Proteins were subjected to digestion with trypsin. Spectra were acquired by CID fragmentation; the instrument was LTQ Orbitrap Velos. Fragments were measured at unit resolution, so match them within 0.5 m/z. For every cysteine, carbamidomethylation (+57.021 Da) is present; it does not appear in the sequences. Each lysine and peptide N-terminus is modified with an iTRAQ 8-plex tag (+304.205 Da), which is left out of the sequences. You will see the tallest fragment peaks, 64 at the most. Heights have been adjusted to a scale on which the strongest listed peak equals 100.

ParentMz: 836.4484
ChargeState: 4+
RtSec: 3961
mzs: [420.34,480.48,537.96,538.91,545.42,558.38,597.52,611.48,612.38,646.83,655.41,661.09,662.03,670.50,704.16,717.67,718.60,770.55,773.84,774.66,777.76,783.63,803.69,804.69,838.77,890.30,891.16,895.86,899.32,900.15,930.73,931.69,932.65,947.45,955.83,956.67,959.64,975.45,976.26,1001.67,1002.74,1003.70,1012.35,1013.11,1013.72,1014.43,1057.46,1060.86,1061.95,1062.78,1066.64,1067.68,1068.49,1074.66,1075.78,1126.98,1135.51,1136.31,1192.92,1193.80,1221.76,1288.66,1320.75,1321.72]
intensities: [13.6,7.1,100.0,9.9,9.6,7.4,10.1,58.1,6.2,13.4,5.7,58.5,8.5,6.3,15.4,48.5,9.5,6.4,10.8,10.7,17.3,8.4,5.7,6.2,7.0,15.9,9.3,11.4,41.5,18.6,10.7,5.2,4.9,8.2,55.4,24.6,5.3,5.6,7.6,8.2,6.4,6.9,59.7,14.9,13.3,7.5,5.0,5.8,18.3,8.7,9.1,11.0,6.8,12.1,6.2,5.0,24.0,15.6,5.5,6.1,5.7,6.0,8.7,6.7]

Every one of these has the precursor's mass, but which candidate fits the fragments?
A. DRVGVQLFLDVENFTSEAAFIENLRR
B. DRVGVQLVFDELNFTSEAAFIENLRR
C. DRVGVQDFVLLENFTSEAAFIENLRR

The peptide is DRVGVQDFVLLENFTSEAAFIENLRR (C).

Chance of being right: 99%
Annotation: 420.34 -> b1 | 480.48 -> b6²⁺ | 537.96 -> b7²⁺ | 545.42 -> y9²⁺ | 611.48 -> b8²⁺ | 661.09 -> b9²⁺ | 704.16 -> y12²⁺ | 717.67 -> b10²⁺ | 773.84 -> b11²⁺ | 777.76 -> y13²⁺ | 895.86 -> b13²⁺ | 899.32 -> y15²⁺ | 947.45 -> y7 | 955.83 -> y16²⁺ | 959.64 -> b6 | 1012.35 -> y17²⁺ | 1057.46 -> b7-NH3 | 1061.95 -> y18²⁺ | 1074.66 -> b7 | 1075.78 -> b7 13C | 1135.51 -> y19²⁺ | 1192.92 -> y20²⁺ | 1221.76 -> b8 | 1288.66 -> y11-NH3 | 1320.75 -> b9 | 1321.72 -> b9 13C